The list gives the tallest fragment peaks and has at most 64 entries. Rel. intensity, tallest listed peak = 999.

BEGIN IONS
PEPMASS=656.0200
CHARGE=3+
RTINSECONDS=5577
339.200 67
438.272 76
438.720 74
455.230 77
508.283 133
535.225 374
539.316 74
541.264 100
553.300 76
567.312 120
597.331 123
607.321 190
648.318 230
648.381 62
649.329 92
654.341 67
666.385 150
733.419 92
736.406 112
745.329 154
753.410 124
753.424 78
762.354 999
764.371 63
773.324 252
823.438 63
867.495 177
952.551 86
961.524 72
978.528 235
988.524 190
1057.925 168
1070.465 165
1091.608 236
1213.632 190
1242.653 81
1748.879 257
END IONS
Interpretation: VGPALN(deam)LSPQLINLMNDR
P(correct): 98%
Chemical formula: C85H144N24O27S | Monoisotopic mass: 1965.0353 Da | Share of listed intensity explained: 57% | Backbone bonds with an ion: 9 of 17 | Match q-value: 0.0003 | Observed mass: 1965.038 Da | Residues the ladder does not order: V1-L5, P9-Q10, M15-R18
Annotated peaks: 762.354 -> y6; 535.225 -> y4; 1091.608 -> b11; 978.528 -> b10; 648.318 -> y5; 1213.632 -> y10; 607.321 -> y10^2; 988.524 -> y8; 745.329 -> y6-NH3; 666.385 -> b7; 753.410 -> b8; 438.272 -> b5; 553.300 -> b6; 339.200 -> internal-PQL; 648.381 -> b7-H2O

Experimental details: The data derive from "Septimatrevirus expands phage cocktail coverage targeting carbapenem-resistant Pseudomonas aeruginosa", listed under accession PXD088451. Enzymatic digestion was performed using trypsin. Tandem mass spectra were obtained on timsTOF HT.